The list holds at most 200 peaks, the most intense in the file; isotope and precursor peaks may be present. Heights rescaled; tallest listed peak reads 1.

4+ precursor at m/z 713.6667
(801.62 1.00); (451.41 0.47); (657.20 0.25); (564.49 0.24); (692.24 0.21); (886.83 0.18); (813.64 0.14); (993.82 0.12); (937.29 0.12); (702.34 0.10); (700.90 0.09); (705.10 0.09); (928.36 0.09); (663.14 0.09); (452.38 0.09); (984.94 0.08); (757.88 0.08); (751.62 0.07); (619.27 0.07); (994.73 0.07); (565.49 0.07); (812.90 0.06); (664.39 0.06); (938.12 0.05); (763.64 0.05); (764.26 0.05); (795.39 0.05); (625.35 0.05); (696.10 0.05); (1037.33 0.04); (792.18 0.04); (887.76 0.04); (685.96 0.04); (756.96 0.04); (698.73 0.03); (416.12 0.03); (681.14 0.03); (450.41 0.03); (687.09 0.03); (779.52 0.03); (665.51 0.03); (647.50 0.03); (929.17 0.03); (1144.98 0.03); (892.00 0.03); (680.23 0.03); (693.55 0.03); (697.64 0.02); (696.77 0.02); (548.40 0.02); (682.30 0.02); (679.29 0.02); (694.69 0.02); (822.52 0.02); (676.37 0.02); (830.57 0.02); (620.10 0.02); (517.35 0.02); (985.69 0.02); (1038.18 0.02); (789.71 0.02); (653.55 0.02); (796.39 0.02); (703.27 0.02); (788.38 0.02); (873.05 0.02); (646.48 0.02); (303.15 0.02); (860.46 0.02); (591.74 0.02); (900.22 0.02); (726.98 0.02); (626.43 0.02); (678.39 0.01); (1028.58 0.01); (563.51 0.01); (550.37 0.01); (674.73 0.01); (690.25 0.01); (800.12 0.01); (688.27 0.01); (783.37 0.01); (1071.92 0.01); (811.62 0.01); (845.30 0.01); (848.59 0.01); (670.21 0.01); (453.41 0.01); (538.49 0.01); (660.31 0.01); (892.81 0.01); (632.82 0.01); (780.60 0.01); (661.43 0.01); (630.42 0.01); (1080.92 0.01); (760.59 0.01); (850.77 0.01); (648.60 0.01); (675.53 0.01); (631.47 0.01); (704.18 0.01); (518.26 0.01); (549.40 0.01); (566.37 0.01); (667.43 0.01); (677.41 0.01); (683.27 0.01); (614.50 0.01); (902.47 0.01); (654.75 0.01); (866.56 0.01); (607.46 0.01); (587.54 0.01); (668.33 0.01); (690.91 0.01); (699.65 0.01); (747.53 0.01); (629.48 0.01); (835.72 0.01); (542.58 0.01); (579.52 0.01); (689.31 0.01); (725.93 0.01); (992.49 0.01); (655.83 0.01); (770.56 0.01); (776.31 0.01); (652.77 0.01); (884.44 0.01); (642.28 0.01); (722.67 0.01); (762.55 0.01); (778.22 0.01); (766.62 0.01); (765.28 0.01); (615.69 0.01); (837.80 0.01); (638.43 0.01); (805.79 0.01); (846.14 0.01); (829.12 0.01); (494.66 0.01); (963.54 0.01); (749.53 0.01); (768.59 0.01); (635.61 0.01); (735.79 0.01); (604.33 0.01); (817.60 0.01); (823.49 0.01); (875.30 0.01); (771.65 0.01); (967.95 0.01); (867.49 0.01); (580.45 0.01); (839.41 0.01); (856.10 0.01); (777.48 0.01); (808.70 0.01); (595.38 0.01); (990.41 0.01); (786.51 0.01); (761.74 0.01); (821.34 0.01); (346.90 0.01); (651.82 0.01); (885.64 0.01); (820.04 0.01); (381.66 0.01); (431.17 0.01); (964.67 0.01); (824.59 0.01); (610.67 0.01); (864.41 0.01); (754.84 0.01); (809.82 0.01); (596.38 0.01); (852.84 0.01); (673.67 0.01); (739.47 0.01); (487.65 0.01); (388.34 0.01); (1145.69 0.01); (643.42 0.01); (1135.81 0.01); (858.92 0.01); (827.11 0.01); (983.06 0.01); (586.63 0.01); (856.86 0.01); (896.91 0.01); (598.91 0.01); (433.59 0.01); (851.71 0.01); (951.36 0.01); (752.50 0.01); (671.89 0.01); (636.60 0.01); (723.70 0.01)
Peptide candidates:
  [+304.2071]-SGEALLLDTAHVLFTLSSQIK[+304.2071]: 90%
Formula: C117[13C]14H217N27[15N]4O38; Monoisotopic mass: 2850.6352 Da; Backbone bonds with an ion: 6 of 20; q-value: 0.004
Interpreted peaks: 451.41 = y1 | 452.38 = y1 isotope | 564.49 = y2 | 565.49 = y2 isotope | 779.52 = y4 | 780.60 = y4 isotope | 886.83 = b14++ | 928.36 = b15-H2O++ | 937.29 = b15++ | 984.94 = b16-H2O++ | 993.82 = b16++

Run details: Sample from Homo sapiens. The protease here was trypsin. These are CID spectra acquired on Orbitrap Fusion Lumos. The fragment scans are low resolution (about ±0.5 m/z).